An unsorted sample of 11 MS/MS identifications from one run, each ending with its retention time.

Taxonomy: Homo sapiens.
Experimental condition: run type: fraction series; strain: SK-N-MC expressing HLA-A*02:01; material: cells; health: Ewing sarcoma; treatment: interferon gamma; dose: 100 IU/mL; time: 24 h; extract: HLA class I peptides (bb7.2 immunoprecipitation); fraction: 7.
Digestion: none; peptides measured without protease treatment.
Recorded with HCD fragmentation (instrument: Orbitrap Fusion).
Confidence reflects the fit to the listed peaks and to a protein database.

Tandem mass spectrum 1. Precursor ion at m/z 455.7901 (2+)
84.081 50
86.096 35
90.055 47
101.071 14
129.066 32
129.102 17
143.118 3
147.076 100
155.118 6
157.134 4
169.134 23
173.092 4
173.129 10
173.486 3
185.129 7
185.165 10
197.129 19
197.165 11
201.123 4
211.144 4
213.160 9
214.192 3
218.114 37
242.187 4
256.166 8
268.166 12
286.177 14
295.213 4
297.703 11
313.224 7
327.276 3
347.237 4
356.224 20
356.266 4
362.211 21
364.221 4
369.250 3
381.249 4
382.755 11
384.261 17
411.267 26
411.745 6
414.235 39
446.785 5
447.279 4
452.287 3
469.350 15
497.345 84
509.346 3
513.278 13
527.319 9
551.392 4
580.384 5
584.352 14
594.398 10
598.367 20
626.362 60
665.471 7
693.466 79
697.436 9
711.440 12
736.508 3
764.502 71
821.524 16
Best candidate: KLAALPVAGA, probability 0.99
Peak assignments: 84.081: immonium K-NH3 | 86.096: immonium L/I | 90.055: y_1 | 129.066: y_2-H2O | 147.076: y_2 | 157.134: internal LA-CO | 169.134: internal PV-CO | 185.129: internal LA | 197.129: internal PV | 211.144: internal LP | 214.192: a_2 | 218.114: y_3 | 242.187: b_2 | 256.166: internal LAA | 268.166: internal PVA | 295.213: b_3-H2O | 297.703: b_6^2 | 313.224: b_3 | 347.237: b_7^2 | 356.266: a_4 | 369.250: internal LAAL | 381.249: internal ALPV | 382.755: b_8^2 | 384.261: b_4 | 411.267: b_9^2 | 414.235: y_5 | 446.785: prec-H2O^2 | 447.279: prec-NH3^2 | 469.350: a_5 | 497.345: b_5 | 527.319: y_6 | 594.398: b_6 | 665.471: a_7 | 693.466: b_7 | 736.508: a_8 | 764.502: b_8 | 821.524: b_9
Retention time: 53.3 min

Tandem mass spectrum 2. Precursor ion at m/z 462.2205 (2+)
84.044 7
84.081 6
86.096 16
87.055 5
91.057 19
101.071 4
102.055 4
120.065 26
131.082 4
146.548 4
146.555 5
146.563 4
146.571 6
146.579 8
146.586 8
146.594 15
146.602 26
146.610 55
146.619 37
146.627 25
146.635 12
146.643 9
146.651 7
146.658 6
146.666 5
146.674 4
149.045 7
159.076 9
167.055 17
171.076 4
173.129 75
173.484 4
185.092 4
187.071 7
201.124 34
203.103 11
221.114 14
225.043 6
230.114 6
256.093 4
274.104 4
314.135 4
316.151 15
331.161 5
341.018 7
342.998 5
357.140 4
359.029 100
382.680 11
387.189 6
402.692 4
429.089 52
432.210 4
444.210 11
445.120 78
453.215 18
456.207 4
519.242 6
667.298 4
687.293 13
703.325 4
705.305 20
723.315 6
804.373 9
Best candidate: SLDASTQTT, probability 0.99
Peak assignments: 84.044: immonium Q-NH3 | 86.096: immonium L/I | 101.071: immonium Q | 102.055: y_1-H2O | 120.065: y_1 | 173.129: a_2 | 201.124: b_2 | 203.103: y_2-H2O | 221.114: y_2 | 256.093: internal DAS-H2O | 274.104: internal DAS | 316.151: b_3 | 331.161: y_3-H2O | 387.189: b_4 | 432.210: y_4-H2O | 453.215: prec-H2O^2 | 456.207: b_5-H2O | 519.242: y_5-H2O | 703.325: b_7 | 705.305: y_7-H2O | 723.315: y_7 | 804.373: b_8
Retention time: 28.0 min

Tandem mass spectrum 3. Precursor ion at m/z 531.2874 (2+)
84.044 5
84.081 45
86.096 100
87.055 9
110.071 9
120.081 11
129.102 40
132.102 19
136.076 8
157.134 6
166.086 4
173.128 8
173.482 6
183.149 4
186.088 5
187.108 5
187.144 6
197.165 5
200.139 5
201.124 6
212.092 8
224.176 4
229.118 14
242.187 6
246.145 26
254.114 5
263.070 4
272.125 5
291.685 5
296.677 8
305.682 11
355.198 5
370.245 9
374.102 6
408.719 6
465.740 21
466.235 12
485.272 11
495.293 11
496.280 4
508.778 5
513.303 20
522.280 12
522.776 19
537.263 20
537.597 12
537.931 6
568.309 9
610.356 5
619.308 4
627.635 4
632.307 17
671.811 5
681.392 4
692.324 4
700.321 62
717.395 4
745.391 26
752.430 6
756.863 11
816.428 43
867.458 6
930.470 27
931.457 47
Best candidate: KLQDM(+15.99)LANL, probability 0.99
Peak assignments: 84.044: immonium Q-NH3 | 84.081: immonium K-NH3 | 86.096: immonium L/I | 87.055: immonium N | 132.102: y_1 | 186.088: internal AN | 224.176: b_2-H2O | 229.118: y_2-NH3 | 242.187: b_2 | 246.145: y_2 | 263.070: internal DM(+15.99) | 370.245: b_3 | 408.719: b_7^2 | 465.740: b_8^2 | 485.272: b_4 | 513.303: y_5-CH4SO | 522.280: prec-H2O^2 | 522.776: prec-NH3^2 | 568.309: b_5-CH4SO | 632.307: b_5 | 681.392: b_6-CH4SO | 692.324: y_6 | 717.395: a_6 | 745.391: b_6 | 752.430: b_7-CH4SO | 816.428: b_7 | 930.470: b_8
Retention time: 58.6 min

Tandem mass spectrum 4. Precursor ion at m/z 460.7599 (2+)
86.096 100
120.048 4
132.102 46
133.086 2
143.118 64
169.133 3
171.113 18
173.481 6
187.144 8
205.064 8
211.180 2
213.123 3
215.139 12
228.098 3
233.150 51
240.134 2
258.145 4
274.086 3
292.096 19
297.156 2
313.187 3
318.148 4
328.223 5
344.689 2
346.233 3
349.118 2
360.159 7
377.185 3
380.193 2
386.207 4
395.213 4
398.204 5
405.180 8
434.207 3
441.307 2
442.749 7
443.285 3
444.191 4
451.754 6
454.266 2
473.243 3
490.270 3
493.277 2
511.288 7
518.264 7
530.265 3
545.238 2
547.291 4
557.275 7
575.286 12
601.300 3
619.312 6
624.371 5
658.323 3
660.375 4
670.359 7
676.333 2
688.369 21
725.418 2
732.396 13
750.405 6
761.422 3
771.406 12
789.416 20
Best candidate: GLSGM(+15.99)ILTL, probability 0.99
Peak assignments: 86.096: immonium L/I | 132.102: y_1 | 143.118: a_2 | 171.113: b_2 | 205.064: internal GM(+15.99) | 215.139: y_2-H2O | 233.150: y_2 | 240.134: b_3-H2O | 258.145: b_3 | 274.086: internal SGM(+15.99)-H2O | 292.096: internal SGM(+15.99) | 297.156: b_4-H2O | 318.148: internal GM(+15.99)I | 328.223: y_3-H2O | 346.233: y_3 | 398.204: b_5-CH4SO | 405.180: internal LSGM(+15.99) | 441.307: y_4-H2O | 444.191: b_5-H2O | 451.754: prec-H2O^2 | 511.288: b_6-CH4SO | 547.291: a_6 | 557.275: b_6-H2O | 575.286: b_6 | 624.371: b_7-CH4SO | 660.375: a_7 | 670.359: b_7-H2O | 688.369: b_7 | 725.418: b_8-CH4SO | 732.396: y_7-H2O | 750.405: y_7 | 761.422: a_8 | 771.406: b_8-H2O | 789.416: b_8
Retention time: 88.7 min

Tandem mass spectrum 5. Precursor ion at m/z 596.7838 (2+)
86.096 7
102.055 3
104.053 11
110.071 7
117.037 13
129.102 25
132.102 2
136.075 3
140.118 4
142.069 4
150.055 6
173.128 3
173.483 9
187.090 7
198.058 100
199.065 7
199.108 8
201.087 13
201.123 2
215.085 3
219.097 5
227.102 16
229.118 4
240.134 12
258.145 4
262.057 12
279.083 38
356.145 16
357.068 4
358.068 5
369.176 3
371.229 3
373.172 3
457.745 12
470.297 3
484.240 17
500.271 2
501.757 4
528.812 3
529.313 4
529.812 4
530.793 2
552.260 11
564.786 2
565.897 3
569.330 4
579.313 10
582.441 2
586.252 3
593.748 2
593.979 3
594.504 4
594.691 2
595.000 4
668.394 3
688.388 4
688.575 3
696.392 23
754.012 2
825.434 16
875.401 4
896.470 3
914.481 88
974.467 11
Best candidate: MM(+15.99)PEEKLVEA, probability 0.85; or M(+15.99)MPEEKLVEA, probability 0.15
The doubt is over which residue is modified.
Peak assignments (best match): 86.096: immonium L/I | 102.055: immonium E | 104.053: immonium M | 201.087: y_2-H2O | 215.085: b_2-CH4SO | 219.097: y_2 | 279.083: b_2 | 356.145: internal PEE | 371.229: internal EKL | 457.745: y_8^2 | 470.297: internal EKLV | 484.240: internal PEEK | 500.271: internal EEKL | 552.260: b_9^2 | 564.786: prec-CH4SO^2 | 688.388: y_6 | 696.392: internal PEEKLV | 875.401: b_7 | 896.470: y_8-H2O | 914.481: y_8 | 974.467: b_8
Retention time: 44.6 min

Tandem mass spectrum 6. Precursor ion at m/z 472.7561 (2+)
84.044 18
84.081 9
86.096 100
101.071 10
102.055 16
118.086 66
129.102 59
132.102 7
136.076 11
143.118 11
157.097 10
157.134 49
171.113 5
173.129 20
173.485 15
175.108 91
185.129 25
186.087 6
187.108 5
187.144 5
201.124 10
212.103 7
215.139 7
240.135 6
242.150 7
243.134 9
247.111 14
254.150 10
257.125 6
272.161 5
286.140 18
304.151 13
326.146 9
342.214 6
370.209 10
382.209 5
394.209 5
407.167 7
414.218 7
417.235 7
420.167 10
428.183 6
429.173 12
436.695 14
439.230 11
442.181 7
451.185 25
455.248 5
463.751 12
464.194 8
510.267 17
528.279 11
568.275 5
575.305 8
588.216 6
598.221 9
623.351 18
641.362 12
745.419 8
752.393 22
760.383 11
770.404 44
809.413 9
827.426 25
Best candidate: ALGGAGTLEGV, probability 0.99
Peak assignments: 84.044: immonium E-H2O | 86.096: immonium L/I | 102.055: immonium E | 118.086: y_1 | 143.118: internal LG-CO | 157.097: y_2-H2O | 157.134: a_2 | 171.113: internal LG | 175.108: y_2 | 185.129: b_2 | 186.087: internal GGA | 187.144: internal TL-CO | 215.139: internal TL | 242.150: b_3 | 243.134: internal LE | 254.150: internal GTL-H2O | 272.161: internal GTL | 286.140: y_3-H2O | 304.151: y_3 | 342.214: a_5 | 370.209: b_5 | 417.235: y_4 | 463.751: prec-H2O^2 | 510.267: b_7-H2O | 528.279: b_7 | 575.305: y_6 | 623.351: b_8-H2O | 641.362: b_8 | 752.393: b_9-H2O | 760.383: y_9 | 770.404: b_9 | 809.413: b_10-H2O | 827.426: b_10
Retention time: 64.2 min

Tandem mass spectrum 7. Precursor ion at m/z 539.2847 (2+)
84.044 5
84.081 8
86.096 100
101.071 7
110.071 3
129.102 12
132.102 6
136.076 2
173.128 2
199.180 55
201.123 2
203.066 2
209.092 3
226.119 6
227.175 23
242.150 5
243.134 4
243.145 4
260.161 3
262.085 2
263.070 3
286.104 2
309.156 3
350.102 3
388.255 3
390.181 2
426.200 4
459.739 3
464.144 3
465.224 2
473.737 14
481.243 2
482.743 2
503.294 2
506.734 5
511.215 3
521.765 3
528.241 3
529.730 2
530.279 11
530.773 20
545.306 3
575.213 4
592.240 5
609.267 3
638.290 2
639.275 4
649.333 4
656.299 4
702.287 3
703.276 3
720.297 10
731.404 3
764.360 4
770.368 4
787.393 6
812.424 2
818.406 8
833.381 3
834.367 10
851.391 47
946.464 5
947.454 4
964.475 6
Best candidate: LLSDM(+15.99)NKQL, probability 0.99
Peak assignments: 84.044: immonium Q-NH3 | 84.081: immonium K-NH3 | 86.096: immonium L/I | 101.071: immonium Q | 132.102: y_1 | 173.128: internal LS-CO | 199.180: a_2 | 201.123: internal LS | 203.066: internal SD | 227.175: b_2 | 242.150: y_2-H2O | 243.134: y_2-NH3 | 243.145: internal NK | 260.161: y_2 | 262.085: internal M(+15.99)N | 263.070: internal DM(+15.99) | 350.102: internal SDM(+15.99) | 388.255: y_3 | 390.181: internal M(+15.99)NK | 426.200: y_7^2 | 464.144: internal SDM(+15.99)N | 465.224: b_8-NH3^2 | 473.737: b_8^2 | 482.743: y_8^2 | 530.279: prec-H2O^2 | 530.773: prec-NH3^2 | 649.333: y_5 | 764.360: y_6 | 787.393: y_7-CH4SO | 818.406: b_7 | 833.381: y_7-H2O | 834.367: y_7-NH3 | 851.391: y_7 | 946.464: b_8 | 947.454: y_8-NH3 | 964.475: y_8
Retention time: 37.7 min

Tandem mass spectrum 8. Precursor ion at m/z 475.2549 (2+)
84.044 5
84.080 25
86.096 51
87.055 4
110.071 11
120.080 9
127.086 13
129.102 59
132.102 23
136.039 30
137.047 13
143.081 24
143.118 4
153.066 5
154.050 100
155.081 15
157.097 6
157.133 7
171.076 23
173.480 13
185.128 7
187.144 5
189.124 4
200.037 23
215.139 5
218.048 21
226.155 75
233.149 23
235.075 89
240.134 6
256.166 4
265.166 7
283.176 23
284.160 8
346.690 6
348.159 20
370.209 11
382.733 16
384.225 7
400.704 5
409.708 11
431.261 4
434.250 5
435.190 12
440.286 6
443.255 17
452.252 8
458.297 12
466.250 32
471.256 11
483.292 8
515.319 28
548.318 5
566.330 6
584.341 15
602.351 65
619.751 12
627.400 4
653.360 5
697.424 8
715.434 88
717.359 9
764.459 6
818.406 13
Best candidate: SM(+15.99)LSGPKTL, probability 0.99
Peak assignments: 84.080: immonium K-NH3 | 86.096: immonium L/I | 127.086: internal GP-CO | 132.102: y_1 | 155.081: internal GP | 171.076: b_2-CH4SO | 215.139: y_2-H2O | 226.155: internal PK | 233.149: y_2 | 235.075: b_2 | 283.176: internal GPK | 284.160: b_3-CH4SO | 348.159: b_3 | 370.209: internal SGPK | 384.225: internal GPKT | 400.704: b_8-H2O^2 | 409.708: b_8^2 | 435.190: b_4 | 440.286: y_4-H2O | 443.255: prec-CH4SO^2 | 458.297: y_4 | 466.250: prec-H2O^2 | 515.319: y_5 | 584.341: y_6-H2O | 602.351: y_6 | 653.360: b_7-CH4SO | 697.424: y_7-H2O | 715.434: y_7 | 717.359: b_7 | 818.406: b_8
Retention time: 35.9 min

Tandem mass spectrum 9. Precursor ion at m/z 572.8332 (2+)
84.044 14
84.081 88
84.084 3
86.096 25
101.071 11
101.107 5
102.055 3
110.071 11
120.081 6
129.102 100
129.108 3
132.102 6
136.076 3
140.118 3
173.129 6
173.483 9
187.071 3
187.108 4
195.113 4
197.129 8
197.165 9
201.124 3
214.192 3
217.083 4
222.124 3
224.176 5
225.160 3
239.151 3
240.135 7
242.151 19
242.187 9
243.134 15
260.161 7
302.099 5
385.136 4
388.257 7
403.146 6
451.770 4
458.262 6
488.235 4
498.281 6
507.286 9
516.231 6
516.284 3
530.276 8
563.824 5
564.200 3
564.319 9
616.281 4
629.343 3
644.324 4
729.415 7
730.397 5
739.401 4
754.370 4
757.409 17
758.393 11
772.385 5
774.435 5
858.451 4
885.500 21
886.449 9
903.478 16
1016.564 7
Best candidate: KLTDEGLKQL, probability 0.90; or KLEEEKKQL, probability 0.05
More than one peptide fits the precursor and some of the fragments.
Peak assignments (best match): 84.044: immonium E-H2O | 84.081: immonium K-NH3 | 86.096: immonium L/I | 101.071: immonium Q | 101.107: a_1 | 102.055: immonium E | 132.102: y_1 | 214.192: a_2 | 224.176: b_2-H2O | 225.160: b_2-NH3 | 242.151: y_2-H2O | 242.187: b_2 | 243.134: y_2-NH3 | 260.161: y_2 | 302.099: internal DEG | 388.257: y_3 | 403.146: internal TDEG | 458.262: b_4 | 498.281: b_9-H2O^2 | 507.286: b_9^2 | 563.824: prec-H2O^2 | 564.319: prec-NH3^2 | 644.324: b_6 | 729.415: a_7 | 739.401: b_7-H2O | 757.409: b_7 | 885.500: b_8 | 886.449: y_8-NH3 | 903.478: y_8 | 1016.564: y_9
Retention time: 43.7 min

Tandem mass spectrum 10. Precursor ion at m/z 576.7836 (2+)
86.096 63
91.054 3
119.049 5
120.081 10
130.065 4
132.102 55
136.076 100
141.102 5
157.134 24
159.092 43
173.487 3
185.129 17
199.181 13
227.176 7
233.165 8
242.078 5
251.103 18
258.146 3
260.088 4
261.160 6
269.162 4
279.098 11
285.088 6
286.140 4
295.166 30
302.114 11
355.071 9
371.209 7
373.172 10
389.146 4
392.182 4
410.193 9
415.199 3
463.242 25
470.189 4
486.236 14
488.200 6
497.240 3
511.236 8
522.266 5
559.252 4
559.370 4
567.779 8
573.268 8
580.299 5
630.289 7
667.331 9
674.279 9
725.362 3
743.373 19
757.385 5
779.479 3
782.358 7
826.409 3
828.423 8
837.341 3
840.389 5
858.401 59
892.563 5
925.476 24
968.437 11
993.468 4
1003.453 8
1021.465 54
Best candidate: ALWDSGLDYL, probability 0.99
Peak assignments: 86.096: immonium L/I | 132.102: y_1 | 136.076: immonium Y | 157.134: a_2 | 159.092: immonium W | 185.129: b_2 | 242.078: internal DSG-H2O | 251.103: internal DY-CO | 258.146: internal SGL | 260.088: internal DSG | 279.098: internal DY | 286.140: internal GLD | 295.166: y_2 | 302.114: internal WD | 371.209: b_3 | 373.172: internal DSGL | 389.146: internal WDS | 392.182: y_3-H2O | 410.193: y_3 | 415.199: internal LWD | 486.236: b_4 | 567.779: prec-H2O^2 | 573.268: b_5 | 580.299: y_5 | 630.289: b_6 | 667.331: y_6 | 725.362: b_7-H2O | 743.373: b_7 | 782.358: y_7 | 840.389: b_8-H2O | 858.401: b_8 | 968.437: y_8 | 993.468: a_9 | 1003.453: b_9-H2O | 1021.465: b_9
Retention time: 110.4 min

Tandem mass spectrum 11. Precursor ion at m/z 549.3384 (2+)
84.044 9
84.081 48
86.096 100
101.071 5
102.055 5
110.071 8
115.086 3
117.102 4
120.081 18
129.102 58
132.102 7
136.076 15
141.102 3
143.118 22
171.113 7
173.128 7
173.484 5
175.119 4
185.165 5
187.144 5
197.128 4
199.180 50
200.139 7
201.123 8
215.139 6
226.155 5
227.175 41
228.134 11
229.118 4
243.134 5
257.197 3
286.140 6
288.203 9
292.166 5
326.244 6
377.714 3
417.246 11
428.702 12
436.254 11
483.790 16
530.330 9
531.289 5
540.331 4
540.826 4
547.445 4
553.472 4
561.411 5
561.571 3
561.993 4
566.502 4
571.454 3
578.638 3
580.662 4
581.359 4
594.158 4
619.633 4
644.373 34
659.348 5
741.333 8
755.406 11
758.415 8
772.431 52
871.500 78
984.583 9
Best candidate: LLVQNLERL, probability 0.99
Peak assignments: 84.044: immonium E-H2O | 86.096: immonium L/I | 101.071: immonium Q | 102.055: immonium E | 132.102: y_1 | 199.180: a_2 | 200.139: internal VQ-CO | 215.139: internal LE-CO | 227.175: b_2 | 228.134: internal VQ | 243.134: internal LE | 288.203: y_2 | 326.244: b_3 | 377.714: y_6-H2O^2 | 417.246: y_3 | 436.254: y_7^2 | 483.790: b_8^2 | 530.330: y_4 | 540.331: prec-H2O^2 | 540.826: prec-NH3^2 | 644.373: y_5 | 755.406: y_6-NH3 | 772.431: y_6 | 871.500: y_7 | 984.583: y_8
Retention time: 72.6 min